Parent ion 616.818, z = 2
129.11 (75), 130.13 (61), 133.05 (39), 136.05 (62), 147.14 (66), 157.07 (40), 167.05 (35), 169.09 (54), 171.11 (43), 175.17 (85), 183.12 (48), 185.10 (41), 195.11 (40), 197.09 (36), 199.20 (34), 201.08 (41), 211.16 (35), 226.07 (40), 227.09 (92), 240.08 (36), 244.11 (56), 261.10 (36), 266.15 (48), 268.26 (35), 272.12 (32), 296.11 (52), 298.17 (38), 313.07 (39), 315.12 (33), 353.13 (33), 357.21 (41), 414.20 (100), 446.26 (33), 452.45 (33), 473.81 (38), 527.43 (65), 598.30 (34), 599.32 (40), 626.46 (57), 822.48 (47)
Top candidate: ELGS(ph)PAALVAPK
Probability: 99%
Molecular formula: C52H90N13O19P
Share of listed intensity explained: 24%
Bond coverage: 6 of 11
Observed mass: 1231.621 Da
Peak identities: y4 414.20 | y1-18 129.11 | y1 147.14 | y5 527.43 | y2 244.11 | y6 598.30 | y3 315.12 | a3 272.12

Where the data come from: The sample derives from Mus musculus. MS used: Orbitrap Fusion Lumos. Expect fragment mass errors of up to 0.5 m/z.